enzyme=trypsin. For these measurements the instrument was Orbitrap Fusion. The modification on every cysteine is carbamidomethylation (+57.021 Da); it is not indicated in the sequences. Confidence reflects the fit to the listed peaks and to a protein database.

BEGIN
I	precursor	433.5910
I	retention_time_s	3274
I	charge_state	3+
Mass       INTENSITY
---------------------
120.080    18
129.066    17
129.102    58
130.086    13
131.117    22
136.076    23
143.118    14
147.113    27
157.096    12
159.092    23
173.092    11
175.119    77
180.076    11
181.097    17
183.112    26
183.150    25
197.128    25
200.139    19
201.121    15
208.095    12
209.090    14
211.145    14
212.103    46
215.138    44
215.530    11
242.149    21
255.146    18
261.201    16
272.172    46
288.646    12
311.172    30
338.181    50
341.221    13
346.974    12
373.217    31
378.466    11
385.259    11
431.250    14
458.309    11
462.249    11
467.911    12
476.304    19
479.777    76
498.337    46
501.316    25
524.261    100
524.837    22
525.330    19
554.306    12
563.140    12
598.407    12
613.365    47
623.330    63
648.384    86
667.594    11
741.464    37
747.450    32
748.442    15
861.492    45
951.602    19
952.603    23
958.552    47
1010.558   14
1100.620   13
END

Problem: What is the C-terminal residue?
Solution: That is arginine (R).

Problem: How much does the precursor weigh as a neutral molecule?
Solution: Take the m/z, subtract 1.00728, multiply what remains by 3, and you get 1297.751 Da.

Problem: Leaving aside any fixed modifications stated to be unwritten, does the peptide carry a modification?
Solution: No, nothing to report.

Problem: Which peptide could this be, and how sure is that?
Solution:
1) LQVPNVFKPTR (95%)

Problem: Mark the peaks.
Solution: 648.384 y5, 175.119 y1, 479.777 y8^2, 958.552 y8, 861.492 y7, 747.450 y6, 373.217 y3, 311.172 internal-VPN, 501.316 y4, 242.149 b2, 120.080 Imm-F, 431.250 y7^2, 341.221 b3, 554.306 b10-NH3^2